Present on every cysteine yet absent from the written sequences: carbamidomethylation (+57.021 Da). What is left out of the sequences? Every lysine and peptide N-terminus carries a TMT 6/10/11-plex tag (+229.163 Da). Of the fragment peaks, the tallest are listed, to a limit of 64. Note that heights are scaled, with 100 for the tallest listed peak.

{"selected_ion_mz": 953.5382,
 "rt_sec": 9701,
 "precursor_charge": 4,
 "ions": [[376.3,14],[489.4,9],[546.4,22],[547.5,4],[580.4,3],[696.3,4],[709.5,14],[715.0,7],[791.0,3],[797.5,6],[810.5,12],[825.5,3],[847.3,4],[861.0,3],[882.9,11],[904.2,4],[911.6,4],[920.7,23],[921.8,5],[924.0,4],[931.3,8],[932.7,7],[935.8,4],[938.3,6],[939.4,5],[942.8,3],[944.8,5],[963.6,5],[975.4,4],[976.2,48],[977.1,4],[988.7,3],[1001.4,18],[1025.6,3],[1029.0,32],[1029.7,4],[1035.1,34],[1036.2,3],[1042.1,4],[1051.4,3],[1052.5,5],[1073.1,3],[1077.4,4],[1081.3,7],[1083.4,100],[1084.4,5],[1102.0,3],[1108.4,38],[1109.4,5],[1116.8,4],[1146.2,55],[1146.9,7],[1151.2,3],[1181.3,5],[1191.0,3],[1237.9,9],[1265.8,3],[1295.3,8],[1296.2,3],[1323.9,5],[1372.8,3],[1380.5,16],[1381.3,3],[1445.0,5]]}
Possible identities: {"DVTDTTALITWFKPLAEIDGIELTYGIK": "99%"}
Elemental formula: C169[13C]12H287N34[15N]3O51
Monoisotopic mass: 3810.1315 Da
Cleavages seen: 15 of 27
Source protein: Tenascin (TNC, P24821)
Protein's organism: Homo sapiens
Observed mass: 3810.124 Da
Residues the ladder does not order: D1-K13
Fragment matches:
mz,ion
376.3,y1
489.4,y2
546.4,y3
709.5,y4
810.5,y5
882.9,y14++
931.3,y15++
976.2,b13++
1081.3,b15++
1116.8,b16++
1181.3,b17++
1237.9,b18++
1295.3,b19++
1323.9,b20++
1380.5,b21++
1445.0,b22++
547.5,y3 iso1

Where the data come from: The biological source of the sample is Homo sapiens. The digestion used trypsin. Run on Orbitrap Fusion Lumos, fragmented with CID. Fragments were measured at unit resolution, so match them within 0.5 m/z.